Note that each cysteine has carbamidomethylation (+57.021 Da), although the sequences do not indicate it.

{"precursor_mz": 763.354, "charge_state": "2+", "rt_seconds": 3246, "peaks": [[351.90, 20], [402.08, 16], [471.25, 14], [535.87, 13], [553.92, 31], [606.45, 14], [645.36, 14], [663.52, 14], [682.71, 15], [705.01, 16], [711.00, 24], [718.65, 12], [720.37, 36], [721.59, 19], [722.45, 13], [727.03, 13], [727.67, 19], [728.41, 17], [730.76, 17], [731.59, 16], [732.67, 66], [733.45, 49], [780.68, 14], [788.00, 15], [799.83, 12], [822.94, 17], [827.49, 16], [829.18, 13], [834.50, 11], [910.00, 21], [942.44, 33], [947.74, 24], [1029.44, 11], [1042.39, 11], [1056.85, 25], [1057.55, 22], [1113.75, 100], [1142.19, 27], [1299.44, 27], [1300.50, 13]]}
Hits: {"IIDELDTEM(ox)DSTK": 0.90}
Elemental formula: C62H104N14O28S; Bond coverage: 4 of 12; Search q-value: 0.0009; Observed mass: 1524.693 Da
Peak labels: b4 at 471.25, y7 at 827.49, y8 at 942.44, y11 at 1299.44, y11 isotope at 1300.50

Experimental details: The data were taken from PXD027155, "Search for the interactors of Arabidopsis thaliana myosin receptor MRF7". Sample species: Arabidopsis thaliana. Protein digestion was performed with trypsin. Mass spectrometer: LTQ Orbitrap Velos. Fragmentation method: CID. Fragments were measured at unit resolution, so match them within 0.5 m/z.